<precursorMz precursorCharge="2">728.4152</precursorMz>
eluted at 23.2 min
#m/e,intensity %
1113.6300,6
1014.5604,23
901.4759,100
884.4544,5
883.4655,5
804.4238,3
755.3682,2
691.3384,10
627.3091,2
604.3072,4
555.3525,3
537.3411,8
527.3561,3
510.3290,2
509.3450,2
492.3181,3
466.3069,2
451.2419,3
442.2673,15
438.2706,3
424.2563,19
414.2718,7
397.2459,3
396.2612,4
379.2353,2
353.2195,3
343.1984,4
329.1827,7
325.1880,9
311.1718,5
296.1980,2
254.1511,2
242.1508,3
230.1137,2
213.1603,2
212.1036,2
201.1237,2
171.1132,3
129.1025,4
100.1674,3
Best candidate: LGATVIPISGGNTQK
Est. probability: 99%
Chemical formula: C63H110N18O21 | Monoisotopic mass: 1454.8093 Da | Share of listed intensity explained: 86% | Backbone bonds with an ion: 8 of 14 | Protein: Coenzyme F390 synthetase II (MMP0715, Q6LZB4) | Position in protein: 151-165 | Order taken from the database: L1-G2, G10-K15
Ion assignments: y6 (604.3072) | y7 +S (691.3384) | y8 +I (804.4238) | y9 +P (901.4759) | y9 2+ (451.2419) | y10 +I (1014.5604) | y11 +V (1113.6300) | b2 +LG (171.1132) | b3 +A (242.1508) | b4 +T (343.1984) | b5 +V (442.2673) | b6 +I (555.3525) | y1-H2O (129.1025) | y9-H2O (883.4655) | y9-NH3 (884.4544) | b4-H2O (325.1880) | b5-H2O (424.2563) | b6-H2O (537.3411) | a5 (414.2718) | a6 (527.3561) | internal TV (201.1237) | internal TQ-H2O (212.1036) | internal VI (213.1603) | internal TQ (230.1137) | internal GATV (329.1827)

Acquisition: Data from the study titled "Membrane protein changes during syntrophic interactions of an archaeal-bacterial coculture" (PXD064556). The study covers Nitratidesulfovibrio vulgaris str. Hildenborough and Methanococcus maripaludis S2. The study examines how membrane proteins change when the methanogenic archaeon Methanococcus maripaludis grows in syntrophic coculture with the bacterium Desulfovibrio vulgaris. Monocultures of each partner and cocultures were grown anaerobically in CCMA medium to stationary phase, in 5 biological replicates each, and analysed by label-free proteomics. The peptides come from proteins digested with trypsin. These are HCD spectra acquired on Orbitrap Exploris 480.